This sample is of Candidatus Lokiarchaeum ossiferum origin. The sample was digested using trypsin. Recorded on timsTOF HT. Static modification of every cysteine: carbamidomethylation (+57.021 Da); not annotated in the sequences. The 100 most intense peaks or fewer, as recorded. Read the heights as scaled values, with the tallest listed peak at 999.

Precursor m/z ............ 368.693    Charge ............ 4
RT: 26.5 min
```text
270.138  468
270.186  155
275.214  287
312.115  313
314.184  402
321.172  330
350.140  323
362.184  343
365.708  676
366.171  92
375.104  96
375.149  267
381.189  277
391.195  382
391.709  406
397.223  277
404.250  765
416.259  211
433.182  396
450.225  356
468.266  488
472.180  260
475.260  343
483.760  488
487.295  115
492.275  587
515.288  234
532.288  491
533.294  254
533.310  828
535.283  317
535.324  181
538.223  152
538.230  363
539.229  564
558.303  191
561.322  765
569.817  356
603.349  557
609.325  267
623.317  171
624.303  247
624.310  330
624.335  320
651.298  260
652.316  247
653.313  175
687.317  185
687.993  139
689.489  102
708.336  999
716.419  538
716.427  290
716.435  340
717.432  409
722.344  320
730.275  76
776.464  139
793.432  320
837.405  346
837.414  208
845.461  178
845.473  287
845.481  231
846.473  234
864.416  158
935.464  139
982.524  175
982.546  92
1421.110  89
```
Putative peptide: AFDGVHELAQEKK
Est. probability: 0.90
Lower-ranked matches: none
Modified residues: none
Cleavages seen: 6 of 12
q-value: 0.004
Protein's organism: Candidatus Lokiarchaeum
Measured neutral mass: 1470.743 Da
Residues the ladder does not order: A1-D3, G4-V5, A9-Q10, E11-K13
Fragment matches: {"404.250": "y3", "603.349": "y5", "716.427": "y6", "845.473": "y7", "982.524": "y8", "569.817": "y10^2", "515.288": "y4-NH3", "532.288": "y9-H2O^2", "846.473": "y7 M+1"}